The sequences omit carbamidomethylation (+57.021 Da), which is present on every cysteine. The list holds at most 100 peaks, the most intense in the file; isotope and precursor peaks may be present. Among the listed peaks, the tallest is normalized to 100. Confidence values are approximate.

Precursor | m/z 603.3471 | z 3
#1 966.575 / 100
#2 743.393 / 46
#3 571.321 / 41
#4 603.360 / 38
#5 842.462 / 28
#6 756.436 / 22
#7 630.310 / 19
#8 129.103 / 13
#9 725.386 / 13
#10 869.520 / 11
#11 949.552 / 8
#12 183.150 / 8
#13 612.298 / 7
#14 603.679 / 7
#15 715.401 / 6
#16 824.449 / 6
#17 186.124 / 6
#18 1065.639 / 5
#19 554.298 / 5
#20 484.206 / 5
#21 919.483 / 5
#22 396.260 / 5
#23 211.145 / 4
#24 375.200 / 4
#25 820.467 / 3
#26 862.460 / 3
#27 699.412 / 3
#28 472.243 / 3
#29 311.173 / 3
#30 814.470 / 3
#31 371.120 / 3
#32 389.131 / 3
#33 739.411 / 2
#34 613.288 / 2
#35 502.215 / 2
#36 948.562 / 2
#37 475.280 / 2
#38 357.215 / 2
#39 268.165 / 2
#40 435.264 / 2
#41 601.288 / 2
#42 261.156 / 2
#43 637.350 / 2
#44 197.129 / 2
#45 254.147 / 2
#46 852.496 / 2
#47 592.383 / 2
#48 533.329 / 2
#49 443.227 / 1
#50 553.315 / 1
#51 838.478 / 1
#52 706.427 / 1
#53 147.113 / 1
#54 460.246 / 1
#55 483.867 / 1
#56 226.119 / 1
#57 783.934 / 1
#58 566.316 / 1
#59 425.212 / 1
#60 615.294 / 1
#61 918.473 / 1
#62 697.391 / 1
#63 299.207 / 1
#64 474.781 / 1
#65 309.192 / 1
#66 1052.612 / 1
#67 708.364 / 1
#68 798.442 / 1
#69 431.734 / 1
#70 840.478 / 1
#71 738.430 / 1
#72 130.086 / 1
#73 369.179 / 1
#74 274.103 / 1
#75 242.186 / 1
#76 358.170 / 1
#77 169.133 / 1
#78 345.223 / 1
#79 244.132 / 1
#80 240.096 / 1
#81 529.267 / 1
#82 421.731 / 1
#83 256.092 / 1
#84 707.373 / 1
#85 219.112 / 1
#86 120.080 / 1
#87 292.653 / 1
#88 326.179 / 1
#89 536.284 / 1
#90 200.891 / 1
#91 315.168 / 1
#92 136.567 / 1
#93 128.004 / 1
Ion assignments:
| m/z | ion |
|---|---|
| 147.113 | y1 |
| 261.156 | y2 |
| 375.200 | y3 |
| 571.321 | y5 |
| 699.412 | y6 |
| 756.436 | y7 |
| 869.520 | y8 |
| 435.264 | y8(2+) |
| 966.575 | y9 |
| 1065.639 | y10 |
| 533.329 | y10(2+) |
| 783.934 | y15(2+) |
| 840.478 | y16(2+) |
| 242.186 | b2 |
| 357.215 | b3 |
| 472.243 | b4 |
| 529.267 | b5 |
| 630.310 | b6 |
| 743.393 | b7 |
| 842.462 | b8 |
| 421.731 | b8(2+) |
| 129.103 | y1-H2O |
| 130.086 | y1-NH3 |
| 244.132 | y2-NH3 |
| 358.170 | y3-NH3 |
| 554.298 | y5-NH3 |
| 739.411 | y7-NH3 |
| 852.496 | y8-NH3 |
| 949.552 | y9-NH3 |
| 475.280 | y9-NH3(2+) |
| 612.298 | b6-H2O |
| 613.288 | b6-NH3 |
| 725.386 | b7-H2O |
| 824.449 | b8-H2O |
| 715.401 | a7 |
| 814.470 | a8 |
| 169.133 | VP-CO internal |
| 183.150 | PL-CO internal |
| 186.124 | GK internal |
| 197.129 | VP internal |
| 211.145 | PL internal |
| 256.092 | DGT-H2O internal |
| 268.165 | PLG internal |
| 274.103 | DGT internal |
| 299.207 | LGK internal |
| 311.173 | PVN internal |
| 389.131 | DDGT internal |
| 396.260 | PLGK internal |
| 425.212 | PVNN internal |
| 592.383 | PLGKPV internal |
Potential peptides:
1) KLDDGTIVPLGKPVNNK [confident, 99%]
Modifications: none
Monoisotopic mass: 1807.0203 Da
Bonds covered: 15 of 16
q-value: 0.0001
Protein match: Poly [ADP-ribose] polymerase (LOC113495048, A0A7E5VMM1)
Position in protein: 953-969
Observed mass: 1807.019 Da

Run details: Species listed for the study: Spodoptera frugiperda and Trichoplusia ni. Digestion enzyme: trypsin. The peak lists were processed by MaxQuant, which moves fragments of known charge to their 1+ m/z.